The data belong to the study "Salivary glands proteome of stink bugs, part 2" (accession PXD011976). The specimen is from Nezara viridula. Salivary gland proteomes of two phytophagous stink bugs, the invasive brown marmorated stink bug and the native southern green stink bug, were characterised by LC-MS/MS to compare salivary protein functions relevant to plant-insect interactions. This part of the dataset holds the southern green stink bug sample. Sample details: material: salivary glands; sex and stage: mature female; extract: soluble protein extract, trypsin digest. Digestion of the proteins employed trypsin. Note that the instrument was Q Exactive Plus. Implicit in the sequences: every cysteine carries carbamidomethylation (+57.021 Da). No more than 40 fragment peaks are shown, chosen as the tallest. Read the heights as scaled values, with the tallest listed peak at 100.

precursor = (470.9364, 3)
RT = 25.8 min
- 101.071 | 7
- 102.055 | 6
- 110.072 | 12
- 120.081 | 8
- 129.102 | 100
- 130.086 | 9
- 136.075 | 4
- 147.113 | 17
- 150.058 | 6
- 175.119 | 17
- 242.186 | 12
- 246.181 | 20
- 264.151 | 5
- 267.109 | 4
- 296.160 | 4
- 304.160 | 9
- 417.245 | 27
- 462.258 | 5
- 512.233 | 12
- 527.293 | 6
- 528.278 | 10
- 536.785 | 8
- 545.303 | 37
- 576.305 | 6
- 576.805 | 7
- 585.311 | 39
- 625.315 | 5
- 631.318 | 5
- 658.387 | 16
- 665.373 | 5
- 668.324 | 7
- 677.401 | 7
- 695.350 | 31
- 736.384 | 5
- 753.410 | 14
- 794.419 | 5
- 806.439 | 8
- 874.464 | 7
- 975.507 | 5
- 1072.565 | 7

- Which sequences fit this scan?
  1. LKPPTSEIQLER, high, 98%

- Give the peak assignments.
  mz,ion
101.071,Q immonium
102.055,E immonium
175.119,y1
242.186,b2
264.151,y4-H2O++
296.160,int PPT
304.160,y2
417.245,y3
512.233,int PPTSE
527.293,y4-H2O
528.278,y4-NH3
536.785,y9++
545.303,y4
576.305,y10-H2O++
576.805,y10-H2O++ isotope
585.311,y10++
625.315,int PPTSEI
658.387,y5
736.384,b7-NH3
753.410,b7
874.464,y7
975.507,y8
1072.565,y9

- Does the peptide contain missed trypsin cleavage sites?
  None were missed.